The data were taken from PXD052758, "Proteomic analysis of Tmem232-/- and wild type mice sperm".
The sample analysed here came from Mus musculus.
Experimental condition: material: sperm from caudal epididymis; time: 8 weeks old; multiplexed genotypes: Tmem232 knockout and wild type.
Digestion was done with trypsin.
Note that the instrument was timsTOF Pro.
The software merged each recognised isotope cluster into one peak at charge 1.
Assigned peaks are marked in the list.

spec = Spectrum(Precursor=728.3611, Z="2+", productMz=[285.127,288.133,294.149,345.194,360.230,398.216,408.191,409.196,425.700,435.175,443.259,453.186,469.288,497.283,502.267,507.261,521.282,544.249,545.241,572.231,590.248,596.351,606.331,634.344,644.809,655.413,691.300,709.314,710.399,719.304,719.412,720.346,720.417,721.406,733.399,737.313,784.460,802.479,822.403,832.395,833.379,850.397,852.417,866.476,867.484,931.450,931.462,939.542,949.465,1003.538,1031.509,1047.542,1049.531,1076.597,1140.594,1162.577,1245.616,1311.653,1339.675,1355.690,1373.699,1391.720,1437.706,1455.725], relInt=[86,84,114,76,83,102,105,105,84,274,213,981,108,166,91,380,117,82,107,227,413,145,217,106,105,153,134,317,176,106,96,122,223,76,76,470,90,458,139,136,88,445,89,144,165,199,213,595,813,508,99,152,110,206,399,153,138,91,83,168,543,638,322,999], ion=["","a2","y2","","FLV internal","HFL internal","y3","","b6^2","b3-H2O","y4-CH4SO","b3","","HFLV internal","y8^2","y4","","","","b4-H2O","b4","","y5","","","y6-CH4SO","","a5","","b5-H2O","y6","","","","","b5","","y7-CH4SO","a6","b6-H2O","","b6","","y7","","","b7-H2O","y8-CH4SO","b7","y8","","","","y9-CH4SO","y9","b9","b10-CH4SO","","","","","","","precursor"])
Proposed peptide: EWHHFLVVNM[Oxidation]K
Confidence: 99%
Modified residues: oxidation on M10 | Molecular formula: C68H98N18O16S | Intensity explained: 68% | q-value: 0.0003 | Precursor neutral mass: 1454.708 Da